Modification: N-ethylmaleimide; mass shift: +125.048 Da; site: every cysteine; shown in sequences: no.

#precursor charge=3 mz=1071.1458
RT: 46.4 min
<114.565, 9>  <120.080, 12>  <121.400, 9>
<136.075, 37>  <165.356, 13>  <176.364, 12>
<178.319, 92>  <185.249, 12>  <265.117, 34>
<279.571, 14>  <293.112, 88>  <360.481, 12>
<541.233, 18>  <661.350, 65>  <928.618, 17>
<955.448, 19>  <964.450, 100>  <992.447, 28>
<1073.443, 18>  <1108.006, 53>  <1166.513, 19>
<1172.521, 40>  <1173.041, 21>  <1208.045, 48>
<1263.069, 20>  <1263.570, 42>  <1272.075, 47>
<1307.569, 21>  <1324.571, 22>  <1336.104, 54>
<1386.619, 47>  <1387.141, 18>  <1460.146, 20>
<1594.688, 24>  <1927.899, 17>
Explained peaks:
964.450: y20++
293.112: b2
661.350: y7
1336.104: y28++
1108.006: y23++
1208.045: y25++
1386.619: y29++
1272.075: y26++
1263.570: y26-NH3++
1172.521: y24++
136.075: imm. Y
265.117: a2
992.447: y10
1324.571: y14
1307.569: y14-NH3
1460.146: y30++
1263.069: y26-H2O++
1166.513: y12
955.448: y20-H2O++
541.233: b4
1927.899: y20
120.080: imm. F
Proposed sequence: YEFTGAQAESAEPHVNGVSASSDSEPAASTSK, probability 0.90
Modifications: none
Theoretical neutral mass: 3210.4225 Da
Precursor error: -2.2 ppm
Explained intensity: 76%
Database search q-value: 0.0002
Neutral mass: 3210.416 Da
Residues whose order the peaks leave open: Y1-E2, G5-A6, S10-E12, P13-V18, S19-A20, D23-E25, P26-K32

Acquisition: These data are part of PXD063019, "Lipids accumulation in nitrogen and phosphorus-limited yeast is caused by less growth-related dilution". Organisms in this study: Yarrowia lipolytica and Rhodotorula toruloides. Recorded for this sample: strain: IFO0880; material: cells; method: label-free data-dependent acquisition, Orbitrap Fusion Lumos. Digestion of the proteins employed trypsin. Tandem mass spectra were obtained by HCD.